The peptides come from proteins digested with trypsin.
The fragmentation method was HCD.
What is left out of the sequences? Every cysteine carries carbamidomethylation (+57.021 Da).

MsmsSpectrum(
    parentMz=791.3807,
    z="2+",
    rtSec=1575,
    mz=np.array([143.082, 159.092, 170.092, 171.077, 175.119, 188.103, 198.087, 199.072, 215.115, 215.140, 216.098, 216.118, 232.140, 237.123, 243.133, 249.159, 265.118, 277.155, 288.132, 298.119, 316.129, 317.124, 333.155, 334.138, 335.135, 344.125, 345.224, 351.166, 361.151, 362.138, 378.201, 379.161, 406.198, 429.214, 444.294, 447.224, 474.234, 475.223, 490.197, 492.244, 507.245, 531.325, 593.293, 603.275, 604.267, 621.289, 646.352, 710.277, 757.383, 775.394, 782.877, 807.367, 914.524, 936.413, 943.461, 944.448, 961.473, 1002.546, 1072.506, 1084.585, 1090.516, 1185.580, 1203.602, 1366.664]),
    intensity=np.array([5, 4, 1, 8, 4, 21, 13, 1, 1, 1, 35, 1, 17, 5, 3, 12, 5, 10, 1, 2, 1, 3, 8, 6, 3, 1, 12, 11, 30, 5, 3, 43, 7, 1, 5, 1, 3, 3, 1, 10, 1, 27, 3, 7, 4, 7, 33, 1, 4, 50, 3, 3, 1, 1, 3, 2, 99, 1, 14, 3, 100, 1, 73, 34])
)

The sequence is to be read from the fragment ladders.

Precursor m/z = 791.3807, charge = 2+, neutral mass = 1580.747 Da.

Starting from water plus a proton (19.018), the y series reads from the C-terminus:
y1 175.119: +156.101 = R
y2 232.140: +57.021 = G
y3 345.224: +113.084 = L/I
y4 444.294: +99.070 = V
y5 531.325: +87.031 = S
y6 646.352: +115.027 = D
y7 775.394: +129.042 = E
y8 961.473: +186.079 = W
y9 1090.516: +129.043 = E
y10 1203.602: +113.086 = L/I
y11 1366.664: +163.062 = Y
Subtract the last y ion from the whole peptide (MH+): 215.09 = perhaps N + T, or Q + S (order unknown)

b series, N-terminal residue first, counted from a proton (1.007):
b2 216.098: +215.091 = perhaps N + T, or Q + S (order unknown)
b3 379.161: +163.063 = Y
b4 492.244: +113.083 = L/I
b5 621.289: +129.045 = E
b6 807.367: +186.078 = W
b7 936.413: +129.046 = E

Result: (215.091 Da)YLEWEDSVLGR, incomplete where a mass is shown. Leu and Ile weigh the same, so both are written L.

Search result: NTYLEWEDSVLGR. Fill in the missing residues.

- NT: calculated 215.091, observed 215.091
Peptide mass: 1580.747 Da (calculated).

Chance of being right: 99%
Fragment matches: immonium W (159.09); y1 (175.12); a2 (188.10); b2-H2O (198.09); b2-NH3 (199.07); y2-NH3 (215.12); internal-LE-CO (215.14); b2 (216.10); y2 (232.14); internal-TY-CO (237.12); internal-LE (243.13); internal-YL-CO (249.16); internal-TY (265.12); internal-YL (277.16); internal-EW-CO (288.13); internal-EW-H2O (298.12); internal-EW (316.13); y3 (345.22); a3 (351.17); b3-H2O (361.15); b3-NH3 (362.14); internal-TYL (378.20); b3 (379.16); internal-YLE (406.20); internal-LEW (429.21); y4 (444.29); b4-H2O (474.23); b4-NH3 (475.22); b4 (492.24); internal-TYLE (507.25); y5 (531.33); y10-H2O++ (593.29); b5-H2O (603.28); b5-NH3 (604.27); b5 (621.29); y6 (646.35); y7-H2O (757.38); y7 (775.39); b6 (807.37); b7 (936.41); y8-H2O (943.46); y8-NH3 (944.45); y8 (961.47); y9-H2O (1072.51); y9 (1090.52); y10-H2O (1185.58); y10 (1203.60); y11 (1366.66)